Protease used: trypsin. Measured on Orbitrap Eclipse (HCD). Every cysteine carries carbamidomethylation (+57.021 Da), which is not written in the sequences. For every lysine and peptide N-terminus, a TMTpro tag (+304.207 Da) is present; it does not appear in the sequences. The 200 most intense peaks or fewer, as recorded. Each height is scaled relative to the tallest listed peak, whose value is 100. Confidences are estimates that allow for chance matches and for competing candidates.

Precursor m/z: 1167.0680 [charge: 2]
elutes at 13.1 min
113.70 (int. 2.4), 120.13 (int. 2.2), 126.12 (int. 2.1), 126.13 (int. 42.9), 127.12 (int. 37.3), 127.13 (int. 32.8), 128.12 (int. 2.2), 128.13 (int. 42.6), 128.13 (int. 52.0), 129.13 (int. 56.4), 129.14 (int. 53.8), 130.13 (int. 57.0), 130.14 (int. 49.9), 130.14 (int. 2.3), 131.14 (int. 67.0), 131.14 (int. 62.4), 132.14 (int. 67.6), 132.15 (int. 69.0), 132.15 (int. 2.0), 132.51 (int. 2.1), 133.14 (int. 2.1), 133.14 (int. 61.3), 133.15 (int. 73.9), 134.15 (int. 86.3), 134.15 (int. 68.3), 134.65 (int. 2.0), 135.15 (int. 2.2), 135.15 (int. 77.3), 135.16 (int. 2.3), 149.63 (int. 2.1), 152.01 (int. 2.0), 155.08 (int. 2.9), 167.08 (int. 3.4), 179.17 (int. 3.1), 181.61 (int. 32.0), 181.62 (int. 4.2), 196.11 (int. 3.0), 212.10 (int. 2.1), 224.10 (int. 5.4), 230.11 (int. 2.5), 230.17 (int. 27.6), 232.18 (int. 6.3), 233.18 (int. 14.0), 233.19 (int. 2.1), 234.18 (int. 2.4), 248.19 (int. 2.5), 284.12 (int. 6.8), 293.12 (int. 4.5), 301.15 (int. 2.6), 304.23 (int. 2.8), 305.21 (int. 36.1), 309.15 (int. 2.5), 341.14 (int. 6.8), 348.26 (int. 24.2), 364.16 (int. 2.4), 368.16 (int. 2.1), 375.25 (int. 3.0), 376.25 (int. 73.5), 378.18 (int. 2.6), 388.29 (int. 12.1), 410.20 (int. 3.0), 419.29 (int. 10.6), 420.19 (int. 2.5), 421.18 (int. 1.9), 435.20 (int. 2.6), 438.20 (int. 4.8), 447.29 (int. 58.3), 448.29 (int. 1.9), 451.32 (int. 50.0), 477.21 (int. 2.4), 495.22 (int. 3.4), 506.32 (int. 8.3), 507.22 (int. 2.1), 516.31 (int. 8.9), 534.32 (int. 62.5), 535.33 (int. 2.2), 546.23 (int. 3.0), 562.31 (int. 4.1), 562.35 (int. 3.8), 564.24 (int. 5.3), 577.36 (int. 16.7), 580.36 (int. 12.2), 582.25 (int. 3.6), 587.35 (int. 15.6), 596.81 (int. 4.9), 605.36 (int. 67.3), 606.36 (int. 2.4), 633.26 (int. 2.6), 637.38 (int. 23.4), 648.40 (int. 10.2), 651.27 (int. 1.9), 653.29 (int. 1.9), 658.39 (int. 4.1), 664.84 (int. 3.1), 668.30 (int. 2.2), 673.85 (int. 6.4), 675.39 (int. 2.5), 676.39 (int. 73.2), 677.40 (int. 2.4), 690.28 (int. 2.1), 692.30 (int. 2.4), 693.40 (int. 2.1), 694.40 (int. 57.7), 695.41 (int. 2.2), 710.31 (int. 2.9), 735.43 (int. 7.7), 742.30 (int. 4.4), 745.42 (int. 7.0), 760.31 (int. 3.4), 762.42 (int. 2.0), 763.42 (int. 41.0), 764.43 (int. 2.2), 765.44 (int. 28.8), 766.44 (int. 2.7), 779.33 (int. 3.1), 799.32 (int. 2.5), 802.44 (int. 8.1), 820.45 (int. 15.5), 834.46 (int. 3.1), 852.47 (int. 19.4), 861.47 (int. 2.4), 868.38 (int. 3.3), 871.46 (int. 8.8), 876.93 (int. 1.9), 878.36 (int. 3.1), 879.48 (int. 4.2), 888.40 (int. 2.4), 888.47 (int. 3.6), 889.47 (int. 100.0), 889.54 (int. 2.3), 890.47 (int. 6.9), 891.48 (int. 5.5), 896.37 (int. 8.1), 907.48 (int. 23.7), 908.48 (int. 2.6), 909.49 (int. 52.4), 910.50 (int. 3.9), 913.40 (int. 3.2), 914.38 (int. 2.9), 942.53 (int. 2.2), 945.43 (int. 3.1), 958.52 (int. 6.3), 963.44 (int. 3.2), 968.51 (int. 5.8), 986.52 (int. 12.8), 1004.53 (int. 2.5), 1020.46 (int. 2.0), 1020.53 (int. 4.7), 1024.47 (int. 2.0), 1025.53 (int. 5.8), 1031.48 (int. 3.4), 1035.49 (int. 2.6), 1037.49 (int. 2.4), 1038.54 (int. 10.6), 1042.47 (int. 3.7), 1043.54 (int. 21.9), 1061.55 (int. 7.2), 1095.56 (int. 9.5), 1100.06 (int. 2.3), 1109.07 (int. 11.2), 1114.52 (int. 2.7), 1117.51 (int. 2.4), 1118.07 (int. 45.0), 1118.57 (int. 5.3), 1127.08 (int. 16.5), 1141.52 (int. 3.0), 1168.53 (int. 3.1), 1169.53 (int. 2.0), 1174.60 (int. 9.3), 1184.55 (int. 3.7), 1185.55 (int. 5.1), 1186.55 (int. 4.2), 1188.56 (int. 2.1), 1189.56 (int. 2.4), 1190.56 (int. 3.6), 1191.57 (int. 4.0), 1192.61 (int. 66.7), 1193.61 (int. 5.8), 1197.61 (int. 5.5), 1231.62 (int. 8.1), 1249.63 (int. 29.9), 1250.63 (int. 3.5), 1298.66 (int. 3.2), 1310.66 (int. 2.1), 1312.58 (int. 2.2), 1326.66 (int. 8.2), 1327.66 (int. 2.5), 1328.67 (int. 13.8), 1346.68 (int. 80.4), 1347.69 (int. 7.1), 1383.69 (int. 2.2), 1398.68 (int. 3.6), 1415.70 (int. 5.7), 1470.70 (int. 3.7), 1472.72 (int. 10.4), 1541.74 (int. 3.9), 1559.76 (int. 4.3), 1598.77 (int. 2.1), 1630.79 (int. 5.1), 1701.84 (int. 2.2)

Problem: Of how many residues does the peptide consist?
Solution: 20 residues in total.

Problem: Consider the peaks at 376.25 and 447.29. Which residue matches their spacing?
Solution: For a gap of 71.04, the match is alanine (A), with residue mass 71.04.

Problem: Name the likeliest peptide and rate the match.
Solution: {"AASAASGS(ph)PGPGEGSAGGEK": 0.99}

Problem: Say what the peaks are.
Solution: 126.12 = reporter | 126.13 = reporter | 127.12 = reporter | 127.13 = reporter | 128.12 = reporter | 128.13 = reporter | 128.13 = reporter | 129.13 = reporter | 129.14 = reporter | 130.13 = reporter | 130.14 = reporter | 130.14 = reporter | 131.14 = reporter | 131.14 = reporter | 132.14 = reporter | 132.15 = reporter | 132.15 = reporter | 133.14 = reporter | 133.14 = reporter | 133.15 = reporter | 134.15 = reporter | 134.15 = reporter | 135.15 = reporter | 135.15 = reporter | 135.16 = reporter | 155.08 = int(PG) | 212.10 = int(GPG) | 230.11 = int(ASA) | 284.12 = int(PGE) | 301.15 = int(ASAA) | 305.21 = tag ion | 309.15 = int(PGPG) | 341.14 = int(GPGE) | 348.26 = a1 | 376.25 = b1 | 419.29 = a2 | 438.20 = int(PGPGE) | 447.29 = b2 | 448.29 = b2+i | 451.32 = y1 | 495.22 = int(PGPGEG) | 506.32 = a3 | 516.31 = b3-H2O | 534.32 = b3 | 535.33 = b3+i | 562.35 = y2-H2O | 577.36 = a4 | 580.36 = y2 | 587.35 = b4-H2O | 596.81 = y10^2 | 605.36 = b4 | 606.36 = b4+i | 637.38 = y3 | 648.40 = a5 | 658.39 = b5-H2O | 664.84 = y12-H2O^2 | 673.85 = y12^2 | 676.39 = b5 | 677.40 = b5+i | 694.40 = y4 | 695.41 = y4+i | 735.43 = a6 | 745.42 = b6-H2O | 763.42 = b6 | 764.43 = b6+i | 765.44 = y5 | 766.44 = y5+i | 802.44 = b7-H2O | 820.45 = b7 | 834.46 = y6-H2O | 852.47 = y6 | 889.47 = b8-H3PO4 | 890.47 = b8-H3PO4+i | 891.48 = b8-H3PO4+2i | 909.49 = y7 | 910.50 = y7+i | 986.52 = b9-H3PO4 | 1020.53 = y8-H2O | 1038.54 = y8 | 1043.54 = b10-H3PO4 | 1095.56 = y9 | 1118.07 = precursor-H3PO4^2 | 1118.57 = precursor-H3PO4^2+i | 1141.52 = b10 | 1174.60 = y10-H2O | 1192.61 = y10 | 1193.61 = y10+i | 1197.61 = b12-H3PO4 | 1231.62 = y11-H2O | 1249.63 = y11 | 1250.63 = y11+i | 1326.66 = b13-H3PO4 | 1327.66 = b13-H3PO4+i | 1328.67 = y12-H2O | 1346.68 = y12 | 1347.69 = y12+i | 1383.69 = b14-H3PO4 | 1415.70 = y13-H3PO4 | 1470.70 = b15-H3PO4 | 1472.72 = y14-H3PO4 | 1541.74 = b16-H3PO4 | 1559.76 = y15-H3PO4 | 1598.77 = b17-H3PO4 | 1630.79 = y16-H3PO4 | 1701.84 = y17-H3PO4